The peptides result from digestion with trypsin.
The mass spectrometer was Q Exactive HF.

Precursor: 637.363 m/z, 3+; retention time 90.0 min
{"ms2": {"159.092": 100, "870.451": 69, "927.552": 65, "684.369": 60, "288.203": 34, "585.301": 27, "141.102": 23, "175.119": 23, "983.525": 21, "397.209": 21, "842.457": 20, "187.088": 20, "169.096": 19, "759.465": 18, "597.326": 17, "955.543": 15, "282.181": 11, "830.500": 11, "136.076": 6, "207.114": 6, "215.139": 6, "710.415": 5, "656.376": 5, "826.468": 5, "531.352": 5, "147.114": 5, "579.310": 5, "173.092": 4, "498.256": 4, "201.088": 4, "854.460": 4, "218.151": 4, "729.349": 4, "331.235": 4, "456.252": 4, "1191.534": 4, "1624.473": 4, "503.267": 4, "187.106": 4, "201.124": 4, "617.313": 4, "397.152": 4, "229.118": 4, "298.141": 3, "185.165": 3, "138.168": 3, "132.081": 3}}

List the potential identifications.
  RAVEEVWLPALDTVIAK, almost certain

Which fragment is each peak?
159.092 is imm W, 870.451 is b7, 927.552 is y9, 684.369 is b6, 585.301 is b5, 141.102 is int PA-CO, 983.525 is b8, 397.209 is int PALD, 842.457 is a7, 169.096 is int PA, 759.465 is y7, 597.326 is int PALDTV, 955.543 is parent^2, 282.181 is int LPA, 830.500 is y8, 656.376 is a6, 531.352 is y5, 147.114 is y1, 498.256 is int PALDT, 218.151 is y2, 331.235 is y3, 201.124 is y2-NH3, 229.118 is int VE

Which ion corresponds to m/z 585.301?
The ion b5 gives the peak at m/z 585.301; it corresponds to the first 5 residues (RAVEE), charge 1+.

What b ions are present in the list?
b5, b6, b7 and b8.